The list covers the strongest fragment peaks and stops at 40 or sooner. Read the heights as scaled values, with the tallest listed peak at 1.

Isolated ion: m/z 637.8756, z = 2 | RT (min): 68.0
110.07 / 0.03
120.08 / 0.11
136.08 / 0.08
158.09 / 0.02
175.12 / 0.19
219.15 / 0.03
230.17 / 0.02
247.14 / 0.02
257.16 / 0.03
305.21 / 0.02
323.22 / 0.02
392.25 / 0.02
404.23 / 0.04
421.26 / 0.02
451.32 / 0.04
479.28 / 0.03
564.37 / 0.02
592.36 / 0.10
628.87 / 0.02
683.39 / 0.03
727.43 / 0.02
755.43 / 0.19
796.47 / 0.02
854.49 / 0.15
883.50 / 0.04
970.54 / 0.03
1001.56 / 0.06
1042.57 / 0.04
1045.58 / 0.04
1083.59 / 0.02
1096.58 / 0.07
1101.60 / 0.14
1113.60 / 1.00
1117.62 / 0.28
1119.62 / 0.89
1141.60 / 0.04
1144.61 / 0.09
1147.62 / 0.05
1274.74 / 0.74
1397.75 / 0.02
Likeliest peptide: [+304.2071]-SSIYVFVR
Conf.: very strong
Modified residues: a TMTpro tag on the N-terminus | Calculated mass: 1273.7355 Da | Precursor mass error: +0.9 ppm | Share of listed intensity explained: 40% | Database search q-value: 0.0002 | Order not shown by the fragments: none
Identified fragments: 175.12 is y1; 421.26 is y3; 683.39 is y5; 796.47 is y6; 883.50 is y7; 392.25 is b1; 479.28 is b2; 592.36 is b3; 755.43 is b4; 854.49 is b5; 1001.56 is b6; 158.09 is y1-NH3; 257.16 is y2-NH3; 404.23 is y3-NH3; 564.37 is a3; 727.43 is a4; 628.87 is p-H2O++; 1274.74 is p; 120.08 is immonium F; 136.08 is immonium Y; 305.21 is tag ion

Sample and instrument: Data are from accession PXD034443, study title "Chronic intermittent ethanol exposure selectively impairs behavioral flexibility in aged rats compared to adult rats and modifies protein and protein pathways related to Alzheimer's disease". The origin of the sample is Rattus norvegicus. Recorded for this sample: material: hippocampus; time: young adult (8 weeks old at start); tmt mix: ethanol gavage and water gavage rats; fraction: 14. Protease: trypsin. The measurements were made on Q Exactive HF.